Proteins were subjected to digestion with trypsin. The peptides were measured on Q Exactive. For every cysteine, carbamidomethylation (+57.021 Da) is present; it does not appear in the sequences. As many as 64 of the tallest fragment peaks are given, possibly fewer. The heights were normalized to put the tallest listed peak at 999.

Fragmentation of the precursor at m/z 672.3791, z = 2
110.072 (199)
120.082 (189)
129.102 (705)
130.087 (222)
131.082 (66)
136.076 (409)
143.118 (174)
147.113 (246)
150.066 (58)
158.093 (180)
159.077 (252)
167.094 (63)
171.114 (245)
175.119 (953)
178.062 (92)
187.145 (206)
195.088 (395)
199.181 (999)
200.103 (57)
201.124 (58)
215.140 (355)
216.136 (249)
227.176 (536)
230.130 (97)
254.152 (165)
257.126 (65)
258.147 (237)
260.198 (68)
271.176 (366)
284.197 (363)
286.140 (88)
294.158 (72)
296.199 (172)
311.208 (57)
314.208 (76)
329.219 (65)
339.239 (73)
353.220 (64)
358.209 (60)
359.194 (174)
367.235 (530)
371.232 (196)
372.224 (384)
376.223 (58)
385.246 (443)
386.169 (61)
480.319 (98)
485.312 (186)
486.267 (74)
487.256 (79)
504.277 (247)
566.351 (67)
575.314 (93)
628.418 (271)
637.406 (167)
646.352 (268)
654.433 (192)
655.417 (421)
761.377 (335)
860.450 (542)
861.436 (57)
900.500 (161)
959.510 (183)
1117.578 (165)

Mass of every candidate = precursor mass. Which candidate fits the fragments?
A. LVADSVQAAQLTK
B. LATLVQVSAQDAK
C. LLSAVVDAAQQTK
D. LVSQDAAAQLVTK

Result: C, LLSAVVDAAQQTK. Match counts for b and y ions: 2 for A, 1 for B, 12 for C and 1 for D.

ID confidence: 0.99
Peak identities: y1 +K 147.113 | y3 +QT 376.223 | y4 +Q 504.277 | y5 +A 575.314 | y6 +A 646.352 | y7 +D 761.377 | y8 +V 860.450 | y9 +V 959.510 | y11 +SA 1117.578 | b2 +LL 227.176 | b3 +S 314.208 | b4 +A 385.246 | y1-H2O 129.102 | y1-NH3 130.087 | y3-H2O 358.209 | y3-NH3 359.194 | y4-H2O 486.267 | y4-NH3 487.256 | b3-H2O 296.199 | b4-H2O 367.235 | a2 199.181 | int(SAV) 258.147 | int(VDA) 286.140 | int(LSAV) 371.232 | int(DAAQ) 386.169